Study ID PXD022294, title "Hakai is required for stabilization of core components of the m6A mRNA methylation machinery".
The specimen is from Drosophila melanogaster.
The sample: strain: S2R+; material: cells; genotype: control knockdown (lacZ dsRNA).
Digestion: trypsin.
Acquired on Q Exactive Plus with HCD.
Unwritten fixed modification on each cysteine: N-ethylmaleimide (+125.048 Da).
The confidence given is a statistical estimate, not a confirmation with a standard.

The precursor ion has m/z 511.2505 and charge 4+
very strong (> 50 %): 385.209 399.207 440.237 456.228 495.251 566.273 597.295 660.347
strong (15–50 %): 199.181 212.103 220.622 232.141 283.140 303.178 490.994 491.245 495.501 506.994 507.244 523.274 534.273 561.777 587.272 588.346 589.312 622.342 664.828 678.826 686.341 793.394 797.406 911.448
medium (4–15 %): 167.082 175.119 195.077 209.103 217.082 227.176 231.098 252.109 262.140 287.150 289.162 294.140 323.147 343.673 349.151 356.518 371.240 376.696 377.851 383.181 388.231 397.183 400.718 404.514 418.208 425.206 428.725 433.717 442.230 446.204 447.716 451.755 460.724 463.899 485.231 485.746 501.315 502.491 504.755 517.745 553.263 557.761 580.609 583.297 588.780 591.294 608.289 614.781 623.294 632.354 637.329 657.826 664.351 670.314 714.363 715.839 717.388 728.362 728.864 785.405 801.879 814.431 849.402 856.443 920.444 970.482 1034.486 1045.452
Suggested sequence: FRGVEAHNPNAYVM[+15.9949]HAGR, 99%
Modifications: oxidation on M14
Elemental formula: C88H132N30O25S
Matched intensity: 76%
Bond coverage: 13 of 17
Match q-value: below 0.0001
Source protein: Tripeptidyl-peptidase 2 (TppII, Q9V6K1)
Residues: 866-883
Residues whose order the peaks leave open: F1-E5
Annotated peaks: 175.119 -> y1 | 209.103 -> int AH | 212.103 -> int NP | 220.622 -> y4++ | 232.141 -> y2 | 252.109 -> int HN | 262.140 -> y5-CH4SO++ | 283.140 -> int PNA | 287.150 -> b2-NH3 | 294.140 -> y5++ | 303.178 -> y3 | 323.147 -> int AHN | 343.673 -> y6++ | 349.151 -> int NAY | 377.851 -> y10+++ | 397.183 -> int NPNA | 399.207 -> b7++ | 425.206 -> y7++ | 428.725 -> y8-CH4SO++ | 440.237 -> y4 | 446.204 -> int PNAY | 447.716 -> b8-NH3++ | 456.228 -> b8++ | 460.724 -> y8++ | 485.231 -> y13+++ | 485.746 -> y9-CH4SO++ | 495.251 -> precursor-CH4SO++++ | 495.501 -> precursor-CH4SO++++ iso1 | 504.755 -> b9++ | 506.994 -> precursor-NH3++++ | 507.244 -> precursor-NH3++++ iso1 | 517.745 -> y9++ | 523.274 -> y5-CH4SO | 534.273 -> y10-CH4SO++ | 553.263 -> b10-NH3++ | 557.761 -> y10-NH3++ | 561.777 -> b10++ | 566.273 -> y10++ | 580.609 -> b15+++ | 587.272 -> y5 | 588.780 -> b11-NH3++ | 589.312 -> b5 | 591.294 -> y11-CH4SO++ | 597.295 -> b11++ | 614.781 -> y11-NH3++ | 622.342 -> y6-CH4SO | 623.294 -> y11++ | 632.354 -> a6 | 660.347 -> b6 | 670.314 -> b12-NH3++ | 678.826 -> b12++ | 686.341 -> y6 | 728.362 -> b13++ | 728.864 -> b13++ iso1 | 785.405 -> y7-CH4SO | 797.406 -> b7 | 801.879 -> b14++ | 849.402 -> y7 | 856.443 -> y8-CH4SO | 911.448 -> b8 | 920.444 -> y8 | 970.482 -> y9-CH4SO | 1034.486 -> y9